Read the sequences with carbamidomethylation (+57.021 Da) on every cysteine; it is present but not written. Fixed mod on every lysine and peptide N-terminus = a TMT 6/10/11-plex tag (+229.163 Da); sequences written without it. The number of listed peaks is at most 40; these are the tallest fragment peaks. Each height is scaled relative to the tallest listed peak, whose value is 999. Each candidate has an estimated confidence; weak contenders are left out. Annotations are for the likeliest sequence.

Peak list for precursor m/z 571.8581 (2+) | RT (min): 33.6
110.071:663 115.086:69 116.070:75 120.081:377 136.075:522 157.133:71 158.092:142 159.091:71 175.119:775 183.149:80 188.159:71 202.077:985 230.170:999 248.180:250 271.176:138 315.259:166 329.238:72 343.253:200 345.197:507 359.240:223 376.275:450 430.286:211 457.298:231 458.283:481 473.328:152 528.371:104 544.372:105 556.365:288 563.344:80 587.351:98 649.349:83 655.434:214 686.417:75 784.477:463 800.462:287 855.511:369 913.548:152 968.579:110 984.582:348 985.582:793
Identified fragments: 175.12 -> y1, 359.24 -> y3, 587.35 -> y5, 686.42 -> y6, 800.46 -> y7, 343.25 -> b1, 457.30 -> b2, 556.37 -> b3, 655.43 -> b4, 784.48 -> b5, 855.51 -> b6, 158.09 -> y1-NH3, 271.18 -> y2-NH3, 315.26 -> a1, 528.37 -> a3, 563.34 -> precursor-NH3^2+, 230.17 -> tag ion
Candidate: LNVVEALR
Confidence in the match: very high
Modifications: only the fixed ones; Calculated monoisotopic mass: 1141.7022 Da; Intensity explained: 42%; Bond coverage: 7 of 7; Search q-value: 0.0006; Residues whose order the peaks leave open: none

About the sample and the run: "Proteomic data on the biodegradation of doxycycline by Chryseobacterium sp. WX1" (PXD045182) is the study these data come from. Organism(s): Chryseobacterium sp. P567. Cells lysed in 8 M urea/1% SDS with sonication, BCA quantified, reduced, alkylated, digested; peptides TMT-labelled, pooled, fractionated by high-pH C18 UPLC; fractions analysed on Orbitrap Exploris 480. The sample: strain: WX1; material: cells; time: 24 h; medium: doxycycline degradation medium. Digestion: trypsin. Instrument: Orbitrap Exploris 480; fragmentation: HCD.